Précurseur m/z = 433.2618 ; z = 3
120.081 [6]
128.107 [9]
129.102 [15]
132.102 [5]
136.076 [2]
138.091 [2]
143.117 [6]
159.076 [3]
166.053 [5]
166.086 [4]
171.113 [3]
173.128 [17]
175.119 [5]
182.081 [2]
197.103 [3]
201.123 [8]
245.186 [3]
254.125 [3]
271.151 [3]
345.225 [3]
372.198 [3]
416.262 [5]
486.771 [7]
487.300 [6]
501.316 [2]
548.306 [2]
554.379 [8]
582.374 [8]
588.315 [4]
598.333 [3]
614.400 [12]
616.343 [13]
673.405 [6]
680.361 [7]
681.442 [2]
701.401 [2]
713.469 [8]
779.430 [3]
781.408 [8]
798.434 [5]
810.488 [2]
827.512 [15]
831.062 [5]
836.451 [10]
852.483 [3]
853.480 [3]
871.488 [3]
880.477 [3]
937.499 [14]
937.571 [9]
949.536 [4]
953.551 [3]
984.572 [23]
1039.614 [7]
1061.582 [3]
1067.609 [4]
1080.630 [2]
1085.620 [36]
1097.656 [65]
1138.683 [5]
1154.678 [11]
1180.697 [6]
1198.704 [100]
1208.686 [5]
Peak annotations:
m/z 132.102: y1 +I
m/z 245.186: y2 +I
m/z 614.400: y6
m/z 713.469: y7 +V
m/z 827.512: y8 +N
m/z 1097.656: y11 +GGR
m/z 1198.704: y12 +T
m/z 201.123: b2 +VT
m/z 810.488: y8-NH3
m/z 1080.630: y11-NH3
m/z 1180.697: y12-H2O
m/z 880.477: b9-NH3
m/z 173.128: a2
m/z 143.117: int(GI-CO)
m/z 159.076: int(TG)
m/z 171.113: int(GI)
m/z 271.151: int(RN)
m/z 372.198: int(TGGR)
Interpretation: VTGGRNVGRVGII
Probability correct: 99%
PTMs: none
Calculated mass: 1296.7626 Da
Precursor error: +0.7 ppm
Explained intensity: 46%
From protein: Small ribosomal subunit protein eS4 (rps-4, Q9N3X2)
Neutral mass: 1296.764 Da
Specificity: one end was not made by the enzyme
Residues the ladder does not order: G3-R5, G8-G11

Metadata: Sample from Caenorhabditis elegans. Sample conditions: strain: syp-4::ha(ie29); gfp::cosa-1(meIs8); genotype: HA-tagged SYP-4, GFP-tagged COSA-1; material: meiotic nuclei from germline; time: young adult (48 hours after L1); medium: peptone-enriched nematode growth medium with E. coli OP50; treatment: bait: anti-HA antibody (SYP-4::HA); extract: anti-HA immunoprecipitation, in-gel digestion. Digestion: chymotrypsin.